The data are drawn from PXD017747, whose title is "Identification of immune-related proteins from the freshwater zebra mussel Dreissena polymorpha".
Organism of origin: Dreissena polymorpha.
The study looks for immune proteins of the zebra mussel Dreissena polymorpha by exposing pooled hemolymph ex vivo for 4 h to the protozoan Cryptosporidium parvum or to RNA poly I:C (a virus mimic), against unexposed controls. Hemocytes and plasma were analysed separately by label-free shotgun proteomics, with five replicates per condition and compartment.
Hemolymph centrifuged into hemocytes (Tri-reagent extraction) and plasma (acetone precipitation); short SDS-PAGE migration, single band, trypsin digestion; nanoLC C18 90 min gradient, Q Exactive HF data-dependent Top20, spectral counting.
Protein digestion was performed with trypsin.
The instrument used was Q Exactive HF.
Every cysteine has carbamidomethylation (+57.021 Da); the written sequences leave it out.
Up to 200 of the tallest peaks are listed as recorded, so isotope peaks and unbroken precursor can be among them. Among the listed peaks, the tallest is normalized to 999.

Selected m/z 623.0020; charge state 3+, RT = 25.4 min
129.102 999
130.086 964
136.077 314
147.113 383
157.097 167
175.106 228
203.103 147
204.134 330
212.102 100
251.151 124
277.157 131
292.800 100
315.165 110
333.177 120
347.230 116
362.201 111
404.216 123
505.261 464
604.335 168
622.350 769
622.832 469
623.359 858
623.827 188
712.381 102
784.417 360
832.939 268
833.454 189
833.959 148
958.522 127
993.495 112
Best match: TTPPKQQQSGPLVTAEGK (secure, 99%)
Chemical formula: C80H135N23O28; Precursor error: -0.3 ppm; Species: Dreissena polymorpha; Measured neutral mass: 1865.984 Da; Order not shown by the fragments: P4-Q8, S9-L12
Identified fragments: y1-H2O (129.102), y1-NH3 (130.086), y5 (505.261), y1 (147.113), y15^2 (784.417), y2 (204.134), y16^2 (832.939), a2 (175.106), y6 (604.335), b2 (203.103), y10 (958.522), y4 (404.216), y3 (333.177), y3-H2O (315.165)